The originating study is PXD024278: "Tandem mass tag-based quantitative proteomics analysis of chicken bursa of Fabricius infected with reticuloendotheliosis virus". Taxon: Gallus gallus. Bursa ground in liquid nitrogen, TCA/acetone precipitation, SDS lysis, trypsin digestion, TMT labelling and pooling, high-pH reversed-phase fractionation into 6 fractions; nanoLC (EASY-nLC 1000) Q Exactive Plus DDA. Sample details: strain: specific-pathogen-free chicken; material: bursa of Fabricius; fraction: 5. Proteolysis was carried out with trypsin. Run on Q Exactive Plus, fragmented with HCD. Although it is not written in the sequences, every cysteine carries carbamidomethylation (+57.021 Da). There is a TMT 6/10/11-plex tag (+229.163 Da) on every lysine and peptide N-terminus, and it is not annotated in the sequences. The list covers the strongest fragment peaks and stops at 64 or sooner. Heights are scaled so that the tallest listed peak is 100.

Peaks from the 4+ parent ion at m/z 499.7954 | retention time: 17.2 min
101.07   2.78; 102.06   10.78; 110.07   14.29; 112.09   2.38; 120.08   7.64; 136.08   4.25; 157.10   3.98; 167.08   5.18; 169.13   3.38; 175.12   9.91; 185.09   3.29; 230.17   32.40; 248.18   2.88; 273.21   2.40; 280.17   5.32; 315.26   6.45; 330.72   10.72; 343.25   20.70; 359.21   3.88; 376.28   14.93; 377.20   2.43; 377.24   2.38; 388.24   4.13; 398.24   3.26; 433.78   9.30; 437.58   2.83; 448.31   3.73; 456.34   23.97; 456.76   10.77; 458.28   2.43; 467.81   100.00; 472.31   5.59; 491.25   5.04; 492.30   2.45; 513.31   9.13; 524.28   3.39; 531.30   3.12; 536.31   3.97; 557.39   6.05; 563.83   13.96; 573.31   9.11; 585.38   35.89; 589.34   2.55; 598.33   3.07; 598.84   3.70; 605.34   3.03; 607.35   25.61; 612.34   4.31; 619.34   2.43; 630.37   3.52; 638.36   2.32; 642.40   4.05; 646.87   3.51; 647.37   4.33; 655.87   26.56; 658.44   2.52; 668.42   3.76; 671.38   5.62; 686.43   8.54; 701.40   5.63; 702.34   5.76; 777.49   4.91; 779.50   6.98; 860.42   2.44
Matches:
1) LLETPSTLHDQKR	secure
Molecular formula: C82[13C]8H152N22[15N]2O26; Theoretical neutral mass: 1995.1519 Da; Protein: Exocyst complex component 2 (EXOC2, F1P2A7); Location: 343-355; Species: Gallus gallus; Precursor neutral mass: 1995.152 Da; Order not shown by the fragments: Q11-K12
Peaks accounted for:
* 585.38 = b3
* 230.17 = intact tag
* 655.87 = y9^2
* 607.35 = y8^2
* 456.34 = b2
* 343.25 = b1
* 110.07 = imm. H
* 563.83 = y7^2
* 102.06 = imm. E
* 456.76 = y5^2
* 330.72 = y3^2
* 175.12 = y1
* 513.31 = y6^2
* 686.43 = b4
* 315.26 = a1
* 557.39 = a3
* 167.08 = internal-PS-18
* 647.37 = y9-18^2 isotope
* 388.24 = y4^2
* 157.10 = internal-PS-28
* 668.42 = b4-18
* 598.84 = y8-17^2
* 646.87 = y9-18^2
* 185.09 = internal-PS
* 598.33 = y8-18^2
* 437.58 = y9^3
* 101.07 = imm. Q
* 658.44 = a4
* 112.09 = imm. R-17